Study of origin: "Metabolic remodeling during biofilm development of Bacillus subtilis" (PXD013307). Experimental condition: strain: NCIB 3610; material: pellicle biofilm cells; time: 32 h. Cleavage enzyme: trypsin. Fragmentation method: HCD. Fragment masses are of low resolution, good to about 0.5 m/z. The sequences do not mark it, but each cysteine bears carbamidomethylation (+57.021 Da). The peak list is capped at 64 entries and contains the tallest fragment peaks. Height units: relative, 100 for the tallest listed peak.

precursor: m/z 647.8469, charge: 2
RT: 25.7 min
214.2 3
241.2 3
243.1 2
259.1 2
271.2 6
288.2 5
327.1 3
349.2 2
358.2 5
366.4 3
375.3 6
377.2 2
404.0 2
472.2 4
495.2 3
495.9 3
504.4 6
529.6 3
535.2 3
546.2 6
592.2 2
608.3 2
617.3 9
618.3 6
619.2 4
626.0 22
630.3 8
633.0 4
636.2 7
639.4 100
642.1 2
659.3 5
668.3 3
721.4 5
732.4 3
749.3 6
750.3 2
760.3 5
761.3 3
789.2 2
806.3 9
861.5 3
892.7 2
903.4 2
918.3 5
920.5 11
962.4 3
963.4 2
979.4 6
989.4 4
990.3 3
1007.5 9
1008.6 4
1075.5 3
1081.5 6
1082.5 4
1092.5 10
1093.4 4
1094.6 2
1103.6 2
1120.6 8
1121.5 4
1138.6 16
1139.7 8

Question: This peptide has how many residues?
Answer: 12 amino acid residues.

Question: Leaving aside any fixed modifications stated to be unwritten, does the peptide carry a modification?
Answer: No modification to report.

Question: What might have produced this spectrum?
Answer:
1) RGYGTTLGNSLR (confident, 99%)

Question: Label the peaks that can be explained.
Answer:
m/z 214.2: b2
m/z 288.2: y2
m/z 349.2: a3
m/z 377.2: b3
m/z 472.2: y4-NH3
m/z 535.2: b5
m/z 546.2: y5
m/z 636.2: b6
m/z 659.3: y6
m/z 732.4: b7-NH3
m/z 749.3: b7
m/z 750.3: b7 isotope
m/z 760.3: y7
m/z 761.3: y7 isotope
m/z 789.2: b8-NH3
m/z 806.3: b8
m/z 861.5: y8
m/z 903.4: b9-NH3
m/z 918.3: y9
m/z 920.5: b9
m/z 989.4: b10-H2O
m/z 1007.5: b10
m/z 1008.6: b10 isotope
m/z 1081.5: y10
m/z 1082.5: y10 isotope
m/z 1092.5: a11
m/z 1103.6: b11-NH3
m/z 1120.6: b11
m/z 1138.6: y11
m/z 1139.7: y11 isotope

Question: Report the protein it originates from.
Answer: DNA-directed RNA polymerase subunit alpha (rpoA, P20429), residues 30 to 41.

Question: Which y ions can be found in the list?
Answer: y2, y5, y6, y7, y8, y9, y10 and y11.

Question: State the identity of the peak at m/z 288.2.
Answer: Ion: y2. m/z: 288.2. Corresponds to the last 2 residues (LR), charge 1+.

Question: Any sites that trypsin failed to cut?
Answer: The count is 1, after R1.